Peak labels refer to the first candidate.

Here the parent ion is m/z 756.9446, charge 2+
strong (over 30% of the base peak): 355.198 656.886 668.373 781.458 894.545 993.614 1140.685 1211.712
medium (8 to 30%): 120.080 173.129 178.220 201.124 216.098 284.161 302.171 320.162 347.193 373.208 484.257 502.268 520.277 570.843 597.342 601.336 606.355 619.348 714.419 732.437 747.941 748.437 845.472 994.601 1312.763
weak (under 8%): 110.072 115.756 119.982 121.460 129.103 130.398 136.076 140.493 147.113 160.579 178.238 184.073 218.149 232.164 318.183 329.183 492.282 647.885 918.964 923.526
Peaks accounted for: y1 +K = 147.113, y2 +A = 218.149, y3 +E = 347.193, y4 +H = 484.257, y5 +L = 597.342, y6 +A = 668.373, y7 +I = 781.458, y8 +L = 894.545, y9 +V = 993.614, y10 +F = 1140.685, y10(2+) = 570.843, y11 +A = 1211.712, y11(2+) = 606.355, y12 +T = 1312.763, y12(2+) = 656.886, b2 +SL = 201.124, b3 +T = 302.171, b4 +A = 373.208, b5 +F = 520.277, b6 +V = 619.348, b7 +L = 732.437, y1-H2O = 129.103, y3-H2O = 329.183, y12-H2O(2+) = 647.885, b3-H2O = 284.161, b4-H2O = 355.198, b5-H2O = 502.268, b6-H2O = 601.336, b7-H2O = 714.419, a2 = 173.129, a5 = 492.282, precursor-H2O(2+) = 747.941, precursor-NH3(2+) = 748.437, internal-AFV = 318.183, internal-TAF = 320.162, Imm-H = 110.072, Imm-F = 120.080
ID: SLTAFVLIALHEAK
Conf.: firm
Chemical formula: C71H117N17O19
Calculated mass: 1511.8712 Da
Precursor mass error: +2.3 ppm
Share of listed intensity explained: 89%
Taxon: Bos taurus
Measured neutral mass: 1511.875 Da
Specificity: one end was not made by the enzyme

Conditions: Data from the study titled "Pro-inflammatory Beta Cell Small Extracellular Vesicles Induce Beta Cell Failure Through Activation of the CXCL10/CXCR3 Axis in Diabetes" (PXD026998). Sample species: Mus musculus. Digestion: trypsin. Spectra were recorded on Orbitrap Fusion Lumos using HCD fragmentation.